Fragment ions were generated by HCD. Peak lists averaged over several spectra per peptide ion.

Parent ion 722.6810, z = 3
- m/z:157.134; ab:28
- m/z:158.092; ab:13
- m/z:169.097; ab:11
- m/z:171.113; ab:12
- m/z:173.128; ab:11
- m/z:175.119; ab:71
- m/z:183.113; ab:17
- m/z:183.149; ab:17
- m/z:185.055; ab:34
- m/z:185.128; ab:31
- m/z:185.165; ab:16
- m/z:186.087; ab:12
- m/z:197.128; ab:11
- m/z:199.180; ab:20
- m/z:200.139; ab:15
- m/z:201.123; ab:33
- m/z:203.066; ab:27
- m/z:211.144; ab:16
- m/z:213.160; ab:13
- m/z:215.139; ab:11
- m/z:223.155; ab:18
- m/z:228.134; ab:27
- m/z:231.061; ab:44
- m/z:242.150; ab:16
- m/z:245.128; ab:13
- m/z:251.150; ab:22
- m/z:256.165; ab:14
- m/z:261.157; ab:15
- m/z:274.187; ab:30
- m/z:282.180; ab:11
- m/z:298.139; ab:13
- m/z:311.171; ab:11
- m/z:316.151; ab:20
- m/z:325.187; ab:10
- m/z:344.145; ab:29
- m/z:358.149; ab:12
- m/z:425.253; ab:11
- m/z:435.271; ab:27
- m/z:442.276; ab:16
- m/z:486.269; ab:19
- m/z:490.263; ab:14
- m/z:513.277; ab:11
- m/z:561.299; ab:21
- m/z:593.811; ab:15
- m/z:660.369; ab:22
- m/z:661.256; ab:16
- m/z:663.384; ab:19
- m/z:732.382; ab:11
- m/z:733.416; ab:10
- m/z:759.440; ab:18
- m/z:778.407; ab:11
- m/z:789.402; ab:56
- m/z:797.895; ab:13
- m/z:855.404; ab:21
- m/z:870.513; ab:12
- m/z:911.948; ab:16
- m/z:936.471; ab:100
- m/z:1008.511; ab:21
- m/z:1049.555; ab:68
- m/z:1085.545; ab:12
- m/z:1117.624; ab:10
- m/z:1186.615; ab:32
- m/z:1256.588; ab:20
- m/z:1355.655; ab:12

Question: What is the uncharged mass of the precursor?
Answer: The value is 2165.021 Da, the product of (m/z − 1.00728) and 3.

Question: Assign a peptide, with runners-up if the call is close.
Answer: DDIIDSTGYHLFGGC[+57.0215]QLVR
Reliability: 0.99
Close rivals: nothing close

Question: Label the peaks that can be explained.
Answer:
158.09,y1-17
175.12,y1
185.17,internal-LV-28
203.07,a2
213.16,internal-LV
223.16,internal-HL-28
231.06,b2
242.15,internal-QL
251.15,internal-HL
261.16,internal-LF
274.19,y2
316.15,a3
344.15,b3
358.15,internal-GYH
593.81,y10^2
732.38,y6
789.40,y7
797.90,y14^2
855.40,y15^2
911.95,y16^2
936.47,y8
1049.56,y9
1186.62,y10

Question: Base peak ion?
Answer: The signal at m/z 936.471 corresponds to y8, namely the last 8 residues (FGGCQLVR), charge 1+.